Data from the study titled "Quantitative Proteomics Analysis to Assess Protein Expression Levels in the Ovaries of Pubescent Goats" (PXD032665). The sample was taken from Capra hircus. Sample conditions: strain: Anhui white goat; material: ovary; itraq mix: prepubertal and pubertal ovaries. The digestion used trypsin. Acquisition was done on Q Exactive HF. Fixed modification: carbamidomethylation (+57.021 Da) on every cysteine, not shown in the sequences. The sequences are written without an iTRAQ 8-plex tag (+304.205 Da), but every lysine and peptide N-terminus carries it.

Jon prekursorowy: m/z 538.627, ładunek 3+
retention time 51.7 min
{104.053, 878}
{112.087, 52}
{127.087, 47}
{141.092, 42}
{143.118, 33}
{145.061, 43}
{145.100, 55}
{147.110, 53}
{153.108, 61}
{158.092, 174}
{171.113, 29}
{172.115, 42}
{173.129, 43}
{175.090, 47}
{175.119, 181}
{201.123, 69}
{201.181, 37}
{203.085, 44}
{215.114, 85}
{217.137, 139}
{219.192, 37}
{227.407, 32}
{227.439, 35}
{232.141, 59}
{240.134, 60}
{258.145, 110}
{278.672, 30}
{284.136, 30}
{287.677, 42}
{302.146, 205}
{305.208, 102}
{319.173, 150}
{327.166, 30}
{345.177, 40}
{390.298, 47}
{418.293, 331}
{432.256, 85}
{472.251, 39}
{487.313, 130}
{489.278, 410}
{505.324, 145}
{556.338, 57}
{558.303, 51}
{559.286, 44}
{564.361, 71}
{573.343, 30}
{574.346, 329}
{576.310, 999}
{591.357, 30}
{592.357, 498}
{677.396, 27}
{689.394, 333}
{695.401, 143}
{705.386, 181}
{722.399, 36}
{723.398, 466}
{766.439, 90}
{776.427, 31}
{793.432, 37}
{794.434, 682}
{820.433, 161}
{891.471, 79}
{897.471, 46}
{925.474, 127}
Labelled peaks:
175.12,y1 +R
232.14,y2 +G
319.17,y3 +S
432.26,y4 +L
489.28,y5 +G
576.31,y6 +S
689.39,y7 +I
820.43,y8 +M
891.47,y9 +A
418.29,b1 +L
505.32,b2 +S
592.36,b3 +S
723.40,b4 +M
794.43,b5 +A
925.47,b6 +M
158.09,y1-NH3
215.11,y2-NH3
302.15,y3-NH3
472.25,y5-NH3
558.30,y6-H2O
559.29,y6-NH3
487.31,b2-H2O
574.35,b3-H2O
705.39,b4-H2O
776.43,b5-H2O
390.30,a1
564.36,a3
695.40,a4
766.44,a5
143.12,internal GL-CO
145.06,internal SG
171.11,internal GL
173.13,internal IS-CO
175.09,internal MA-CO
201.12,internal IS
203.09,internal MA
240.13,internal ISG-H2O
258.15,internal ISG
345.18,internal SGLS
104.05,imm. M
112.09,imm. R-NH3
Peptide call: LSSMAMISGLSGR (confident)
PTMs: only the fixed ones
Protein match: Myosin light chain kinase, smooth muscle (MYLK, A0A452ET89)
Species: Capra hircus
Residues whose order the peaks leave open: none